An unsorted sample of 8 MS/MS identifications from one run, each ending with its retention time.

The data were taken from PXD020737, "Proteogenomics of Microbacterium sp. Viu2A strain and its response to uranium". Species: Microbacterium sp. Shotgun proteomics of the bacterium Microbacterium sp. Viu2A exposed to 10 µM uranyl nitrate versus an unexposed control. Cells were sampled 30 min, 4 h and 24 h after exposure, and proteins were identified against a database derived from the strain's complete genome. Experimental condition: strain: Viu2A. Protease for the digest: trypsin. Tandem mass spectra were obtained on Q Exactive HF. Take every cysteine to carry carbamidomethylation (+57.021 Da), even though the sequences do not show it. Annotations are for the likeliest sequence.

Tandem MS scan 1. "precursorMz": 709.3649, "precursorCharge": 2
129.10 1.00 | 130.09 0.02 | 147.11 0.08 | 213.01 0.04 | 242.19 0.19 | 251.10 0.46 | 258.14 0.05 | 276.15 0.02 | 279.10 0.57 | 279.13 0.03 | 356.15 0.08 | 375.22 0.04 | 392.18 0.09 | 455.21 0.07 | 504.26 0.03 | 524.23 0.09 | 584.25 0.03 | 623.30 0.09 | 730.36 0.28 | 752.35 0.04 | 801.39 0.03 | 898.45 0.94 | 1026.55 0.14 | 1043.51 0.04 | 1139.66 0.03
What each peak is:
147.11 y1
276.15 y2
375.22 y3
504.26 y4
730.36 y6
801.39 y7
898.45 y8
1026.55 y9
279.10 b2
392.18 b3
1043.51 b9
129.10 y1-H2O
130.09 y1-NH3
258.14 y2-H2O
251.10 a2
242.19 int. LK
356.15 int. PEE
455.21 int. PEEV
584.25 int. PEEVE
623.30 int. PAPEEV
Rank 1: DYLKPAPEEVEK (prob. 0.99)
tR = 40.5 min

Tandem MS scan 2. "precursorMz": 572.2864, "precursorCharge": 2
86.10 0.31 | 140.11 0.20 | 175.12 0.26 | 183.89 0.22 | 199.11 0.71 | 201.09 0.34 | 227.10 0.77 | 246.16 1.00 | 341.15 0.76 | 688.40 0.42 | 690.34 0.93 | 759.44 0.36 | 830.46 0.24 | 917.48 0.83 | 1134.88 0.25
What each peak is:
175.12 y1
246.16 y2
690.34 y6
917.48 y8
227.10 b2
341.15 b3
199.11 a2
86.10 imm L/I
Rank 1: PENISLEDAR (prob. 0.99)
tR = 43.5 min

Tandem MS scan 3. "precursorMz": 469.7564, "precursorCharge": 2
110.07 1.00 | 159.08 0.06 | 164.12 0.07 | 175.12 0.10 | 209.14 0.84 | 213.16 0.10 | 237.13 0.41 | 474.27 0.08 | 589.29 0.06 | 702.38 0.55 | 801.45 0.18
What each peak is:
175.12 y1
474.27 y4
589.29 y5
702.38 y6
801.45 y7
237.13 b2
209.14 a2
110.07 imm H
Rank 1: HVIDEAVR (prob. 0.99)
tR = 22.4 min

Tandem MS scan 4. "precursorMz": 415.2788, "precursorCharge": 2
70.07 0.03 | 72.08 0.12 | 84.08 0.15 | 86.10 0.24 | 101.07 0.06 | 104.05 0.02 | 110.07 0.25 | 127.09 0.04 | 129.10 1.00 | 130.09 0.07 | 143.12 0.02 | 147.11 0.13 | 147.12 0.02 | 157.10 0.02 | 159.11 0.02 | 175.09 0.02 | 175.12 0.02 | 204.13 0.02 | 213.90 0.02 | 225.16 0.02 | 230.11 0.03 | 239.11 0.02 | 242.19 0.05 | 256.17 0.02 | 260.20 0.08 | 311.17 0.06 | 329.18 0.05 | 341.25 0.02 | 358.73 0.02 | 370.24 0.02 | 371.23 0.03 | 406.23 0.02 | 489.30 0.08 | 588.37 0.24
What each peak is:
147.11 y1
260.20 y2
489.30 y4
588.37 y5
358.73 y6^2
242.19 b2
341.25 b3
129.10 y1-H2O
130.09 y1-NH3
370.24 y3-H2O
371.23 y3-NH3
225.16 b2-NH3
311.17 int. VTQ-H2O
329.18 int. VTQ
72.08 imm V
84.08 imm K-NH3
86.10 imm L/I
101.07 imm Q
Rank 1: LKVTQIK (prob. 0.90)
tR = 21.6 min

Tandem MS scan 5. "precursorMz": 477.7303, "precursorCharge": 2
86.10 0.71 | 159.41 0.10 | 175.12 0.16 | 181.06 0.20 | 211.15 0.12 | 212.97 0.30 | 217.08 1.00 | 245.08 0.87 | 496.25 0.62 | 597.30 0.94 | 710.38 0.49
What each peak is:
175.12 y1
496.25 y4
597.30 y5
710.38 y6
245.08 b2
217.08 a2
86.10 imm L/I
Rank 1: DEITSAYR (prob. 0.99)
tR = 36.0 min

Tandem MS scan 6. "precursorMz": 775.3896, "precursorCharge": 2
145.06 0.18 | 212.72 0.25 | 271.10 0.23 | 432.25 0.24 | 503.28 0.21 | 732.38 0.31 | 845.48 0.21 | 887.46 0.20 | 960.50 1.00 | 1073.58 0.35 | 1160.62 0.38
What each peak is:
432.25 y4
503.28 y5
732.38 y7
845.48 y8
960.50 y9
1073.58 y10
1160.62 y11
145.06 b2
271.10 b4-H2O
Rank 1: SGGSTSIDITQAGIDK (prob. 0.99)
tR = 56.4 min

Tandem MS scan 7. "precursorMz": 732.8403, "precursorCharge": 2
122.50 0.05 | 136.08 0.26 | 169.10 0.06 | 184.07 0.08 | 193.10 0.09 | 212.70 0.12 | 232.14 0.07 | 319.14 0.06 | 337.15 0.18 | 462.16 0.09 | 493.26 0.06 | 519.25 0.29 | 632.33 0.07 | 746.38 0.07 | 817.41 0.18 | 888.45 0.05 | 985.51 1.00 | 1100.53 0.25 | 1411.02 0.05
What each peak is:
232.14 y2
519.25 y5
632.33 y6
746.38 y7
817.41 y8
888.45 y9
985.51 y10
493.26 y10^2
1100.53 y11
184.07 b3-H2O
462.16 b5-H2O
169.10 int. PA
136.08 imm Y
Rank 1: GSGYDPAANLGTEGR (prob. 0.99)
tR = 48.9 min

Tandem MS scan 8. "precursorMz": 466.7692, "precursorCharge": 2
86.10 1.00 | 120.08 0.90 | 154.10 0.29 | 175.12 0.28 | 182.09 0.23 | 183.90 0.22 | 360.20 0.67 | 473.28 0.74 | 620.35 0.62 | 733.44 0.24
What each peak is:
175.12 y1
360.20 y3
473.28 y4
620.35 y5
733.44 y6
182.09 b2-H2O
86.10 imm L/I
120.08 imm F
Rank 1: QALFIANR (prob. 0.99)
tR = 50.8 min